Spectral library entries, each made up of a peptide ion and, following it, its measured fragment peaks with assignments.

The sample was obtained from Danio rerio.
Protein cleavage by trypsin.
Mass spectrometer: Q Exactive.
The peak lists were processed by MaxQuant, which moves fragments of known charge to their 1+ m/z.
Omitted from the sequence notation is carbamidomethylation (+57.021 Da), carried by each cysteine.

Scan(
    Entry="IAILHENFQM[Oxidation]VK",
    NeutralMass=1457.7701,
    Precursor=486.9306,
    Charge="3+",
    peak_mz=[1345.682,1281.695,1274.655,1161.571,1097.567,1048.487,984.490,984.475,911.425,847.427,786.401,782.383,623.333,476.270,393.216,390.163,364.234,363.187,311.139,284.055,283.145,267.030,251.150,246.181,245.128,243.096,217.133,199.180,187.108,185.128,173.128,159.113,157.134,147.113,136.076,130.086,129.102,120.081,110.072,101.071],
    y=[24.3,16.4,14.4,24.7,14.1,77.4,38.3,11.4,28.1,15.6,41.6,8.6,10.5,13.1,9.6,45.7,9.4,15.6,12.0,37.2,13.7,9.8,19.2,8.0,25.5,7.8,48.3,11.8,19.7,40.5,15.7,100.0,59.8,33.7,35.9,18.0,26.9,43.2,47.4,8.7],
    annotation=["y11","y11-CH4SO","y10","y9","y9-CH4SO","y8","y8-CH4SO","","y7","y7-CH4SO","","y6","","","y3","","int(ILH)","","","","","","int(LH)","y2","","","","","","b2","","","a2","y1","","y1-NH3","y1-H2O","F immonium","H immonium","Q immonium"]
)
Conf.: 99%

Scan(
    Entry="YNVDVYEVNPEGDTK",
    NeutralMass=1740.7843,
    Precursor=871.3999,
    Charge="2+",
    peak_mz=[1464.661,1365.615,1251.572,1250.592,1151.518,988.454,970.440,859.413,760.343,646.304,628.292,591.277,492.208,475.182,434.235,420.209,399.150,377.183,332.162,329.146,299.171,293.114,278.113,263.139,261.087,250.118,248.161,244.166,235.144,233.092,215.103,214.119,200.103,186.123,175.119,147.113,136.076,130.086,129.102,120.081],
    y=[5.9,28.8,5.5,8.6,65.9,24.4,5.8,24.2,27.7,59.7,6.4,6.5,26.7,12.6,6.1,17.8,9.4,9.6,10.6,9.6,8.0,5.9,100.0,6.5,14.0,8.4,10.8,5.7,17.6,13.5,5.7,9.8,7.3,5.3,9.6,8.4,80.7,6.1,6.9,6.5],
    annotation=["","y12","","y11","y10","y9","y9-H2O","y8","y7","y6","y6-H2O","b5","b4","b4-NH3","","y4","int(PEGD)","b3","","int(NVD)","","int(YE)","b2","int(VY)","b2-NH3","a2","y2","","int(VY-CO)","","int(VD)","int(NV)","","int(NV-CO)","","y1","Y immonium","y1-NH3","y1-H2O",""]
)
Conf.: 99%

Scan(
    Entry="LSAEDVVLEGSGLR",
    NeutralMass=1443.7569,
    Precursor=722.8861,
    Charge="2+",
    peak_mz=[1331.659,1244.650,1173.546,1044.570,1010.476,953.456,929.542,886.469,830.471,806.387,731.404,714.356,693.306,618.319,603.342,578.278,516.231,489.277,484.203,463.251,403.146,368.159,362.204,316.114,272.160,261.156,254.150,249.159,244.165,227.139,201.123,201.087,183.113,175.119,173.128,159.076,136.076,129.102,120.081,110.072],
    y=[11.6,14.4,87.7,47.2,78.3,19.4,26.5,9.9,100.0,32.6,77.9,7.5,22.5,42.6,12.5,15.2,10.5,34.1,7.9,22.2,12.6,8.3,10.6,15.1,55.8,13.0,18.3,11.0,9.4,10.0,15.2,9.8,22.3,14.0,16.3,31.2,51.3,11.5,25.5,10.4],
    annotation=["","y12","","y10","","","y9","","y8","","y7","","","y6","","","b5","y5","","","int(SAED)","","","int(AED)","b3","","b3-H2O","","a3","","b2","int(AE)","b2-H2O","y1","a2","int(SA)","","","",""]
)
Conf.: 99%

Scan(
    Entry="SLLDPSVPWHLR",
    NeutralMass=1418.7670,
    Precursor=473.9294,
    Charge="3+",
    peak_mz=[991.546,894.493,807.464,708.393,691.370,611.342,472.283,425.263,421.200,413.112,381.174,371.101,361.697,359.203,353.091,337.126,335.081,300.118,288.203,284.163,282.108,281.070,267.054,266.150,229.118,213.087,201.123,199.180,185.092,183.113,175.119,173.128,167.081,157.097,147.113,136.076,133.065,129.102,120.081,110.072],
    y=[27.7,10.6,10.1,100.0,3.0,6.0,2.4,6.2,2.7,11.5,2.4,8.7,2.4,4.6,11.5,6.5,2.9,6.3,3.4,4.5,12.5,6.0,3.1,13.0,4.0,2.5,28.9,4.8,17.2,3.2,9.3,86.7,15.2,4.4,2.7,3.5,2.6,2.7,11.6,5.5],
    annotation=["y8","y7","y6","y5","y5-NH3","y4","","y3","int(PWH)","","","","","","","","","int(DPS)","y2","int(PSV)","int(DPS-H2O)","","","int(PSV-H2O)","int(LD)","int(DP)","b2","","int(PS)","b2-H2O","y1","a2","int(PS-H2O)","int(PS-CO)","","","","","","H immonium"]
)
Conf.: 99%